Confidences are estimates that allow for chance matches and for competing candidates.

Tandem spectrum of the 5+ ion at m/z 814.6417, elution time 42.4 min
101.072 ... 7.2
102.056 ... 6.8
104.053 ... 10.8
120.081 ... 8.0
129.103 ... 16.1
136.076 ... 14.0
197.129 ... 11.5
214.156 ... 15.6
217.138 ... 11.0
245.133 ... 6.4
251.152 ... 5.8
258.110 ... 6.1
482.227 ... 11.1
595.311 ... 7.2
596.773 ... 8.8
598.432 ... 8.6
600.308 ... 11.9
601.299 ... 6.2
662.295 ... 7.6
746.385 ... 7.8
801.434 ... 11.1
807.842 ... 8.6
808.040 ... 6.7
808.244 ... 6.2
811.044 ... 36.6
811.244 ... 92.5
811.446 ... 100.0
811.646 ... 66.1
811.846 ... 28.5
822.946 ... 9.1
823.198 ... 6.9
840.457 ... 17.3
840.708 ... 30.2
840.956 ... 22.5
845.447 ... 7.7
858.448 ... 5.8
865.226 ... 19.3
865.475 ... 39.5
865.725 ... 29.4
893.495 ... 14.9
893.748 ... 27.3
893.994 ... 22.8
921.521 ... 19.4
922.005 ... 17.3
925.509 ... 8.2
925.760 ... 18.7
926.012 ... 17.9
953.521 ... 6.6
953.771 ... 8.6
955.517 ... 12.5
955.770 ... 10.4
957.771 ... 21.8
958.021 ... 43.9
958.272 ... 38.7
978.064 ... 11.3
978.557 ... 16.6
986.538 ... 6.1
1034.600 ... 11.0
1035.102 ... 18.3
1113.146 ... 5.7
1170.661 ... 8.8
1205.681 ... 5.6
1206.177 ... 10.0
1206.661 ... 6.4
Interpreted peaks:
746.385  y6
845.447  y7
600.308  y10++
811.446  y21+++
482.227  b4-NH3
595.311  b5-NH3
101.072  a1
214.156  a2
811.044  precursor-H2O^5
811.244  precursor-NH3^5
102.056  imm(E)
Putative IDs:
1) QIEQLVALQRVDDEIHAIRSELKNAPQEVDSLQQR, probability 60%
Observed mass: 4068.172 Da

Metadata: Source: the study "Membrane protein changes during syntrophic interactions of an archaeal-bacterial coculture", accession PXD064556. Organisms in this study: Nitratidesulfovibrio vulgaris str. Hildenborough and Methanococcus maripaludis S2. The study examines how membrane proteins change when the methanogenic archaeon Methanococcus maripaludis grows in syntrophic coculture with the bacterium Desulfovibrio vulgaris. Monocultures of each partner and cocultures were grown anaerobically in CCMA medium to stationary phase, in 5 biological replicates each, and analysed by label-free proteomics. Experimental condition: material: whole cells; medium: CCMA medium, anaerobic, 37 °C; time: stationary phase. Proteolysis was carried out with trypsin. Peptides were fragmented with HCD and the spectra were recorded on Orbitrap Exploris 480.